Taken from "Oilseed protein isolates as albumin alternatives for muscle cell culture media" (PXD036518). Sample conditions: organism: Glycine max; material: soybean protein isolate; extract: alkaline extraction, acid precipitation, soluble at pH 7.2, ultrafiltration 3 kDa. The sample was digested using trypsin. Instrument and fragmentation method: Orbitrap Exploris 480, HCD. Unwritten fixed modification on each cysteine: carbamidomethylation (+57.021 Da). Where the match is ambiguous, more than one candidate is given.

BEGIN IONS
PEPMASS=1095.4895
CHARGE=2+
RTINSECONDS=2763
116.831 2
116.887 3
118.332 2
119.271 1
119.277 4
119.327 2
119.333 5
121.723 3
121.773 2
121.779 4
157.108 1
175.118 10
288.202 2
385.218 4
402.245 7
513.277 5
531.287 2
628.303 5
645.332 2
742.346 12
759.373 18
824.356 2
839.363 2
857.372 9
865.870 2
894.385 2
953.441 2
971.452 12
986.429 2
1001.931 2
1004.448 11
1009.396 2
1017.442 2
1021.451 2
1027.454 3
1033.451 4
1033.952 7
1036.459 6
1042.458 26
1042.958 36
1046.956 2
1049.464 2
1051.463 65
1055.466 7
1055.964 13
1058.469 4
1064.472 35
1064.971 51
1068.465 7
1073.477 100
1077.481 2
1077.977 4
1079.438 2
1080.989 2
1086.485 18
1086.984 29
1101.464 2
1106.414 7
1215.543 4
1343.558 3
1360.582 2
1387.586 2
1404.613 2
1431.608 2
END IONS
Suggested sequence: VPSGTTYYVVNPDNNENLR plus a calcium ion in place of two protons (+37.947 Da), site not determined
Confidence in the match: tentative
Precursor neutral mass: 2188.964 Da
Fragment annotation:
175.12 → y1
288.20 → y2
402.25 → y3
531.29 → y4
645.33 → y5
759.37 → y6
1009.40 → y8
824.36 → y13(2+)
1431.61 → b13
157.11 → y1-H2O
385.22 → y3-NH3
513.28 → y4-H2O
628.30 → y5-NH3
742.35 → y6-NH3
1106.41 → y9-NH3
865.87 → y14-H2O(2+)
1086.49 → parent-H2O(2+)
1086.98 → parent-NH3(2+)